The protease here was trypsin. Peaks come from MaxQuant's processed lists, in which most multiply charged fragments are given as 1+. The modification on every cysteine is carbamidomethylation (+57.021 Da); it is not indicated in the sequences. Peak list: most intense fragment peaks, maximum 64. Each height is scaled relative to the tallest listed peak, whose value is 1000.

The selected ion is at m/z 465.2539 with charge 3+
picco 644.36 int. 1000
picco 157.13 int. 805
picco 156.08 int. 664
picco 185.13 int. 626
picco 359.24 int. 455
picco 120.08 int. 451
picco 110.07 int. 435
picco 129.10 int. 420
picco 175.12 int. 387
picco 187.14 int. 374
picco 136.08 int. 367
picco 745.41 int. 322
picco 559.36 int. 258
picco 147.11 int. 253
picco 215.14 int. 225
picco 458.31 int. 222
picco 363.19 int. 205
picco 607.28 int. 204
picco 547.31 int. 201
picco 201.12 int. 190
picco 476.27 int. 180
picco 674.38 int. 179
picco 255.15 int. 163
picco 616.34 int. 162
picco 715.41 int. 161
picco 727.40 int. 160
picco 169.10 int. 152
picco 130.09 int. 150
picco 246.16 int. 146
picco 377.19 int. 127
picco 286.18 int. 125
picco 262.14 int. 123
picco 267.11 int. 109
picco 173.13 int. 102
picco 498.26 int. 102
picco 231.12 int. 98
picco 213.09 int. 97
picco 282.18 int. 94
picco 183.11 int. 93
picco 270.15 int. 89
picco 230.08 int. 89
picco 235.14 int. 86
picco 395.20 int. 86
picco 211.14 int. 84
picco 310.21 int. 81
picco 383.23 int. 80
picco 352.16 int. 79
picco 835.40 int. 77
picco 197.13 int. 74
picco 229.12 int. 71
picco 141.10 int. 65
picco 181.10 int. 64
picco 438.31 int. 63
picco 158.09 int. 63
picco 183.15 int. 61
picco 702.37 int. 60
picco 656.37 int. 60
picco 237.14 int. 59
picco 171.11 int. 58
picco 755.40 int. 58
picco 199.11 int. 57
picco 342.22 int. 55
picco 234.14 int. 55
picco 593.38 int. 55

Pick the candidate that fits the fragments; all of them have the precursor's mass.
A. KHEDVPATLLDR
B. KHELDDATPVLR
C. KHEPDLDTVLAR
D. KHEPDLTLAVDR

C; KHEPDLDTVLAR.

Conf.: 99%
Annotation: 175.12 (y1+), 246.16 (y2+), 359.24 (y3+), 458.31 (y4+), 559.36 (y5+), 674.38 (y6+), 395.20 (b3+), 607.28 (b5+), 835.40 (b7+), 158.09 (y1-NH3+), 342.22 (y3-NH3+), 656.37 (y6-H2O+), 377.19 (b3-H2O+), 110.07 (imm(H))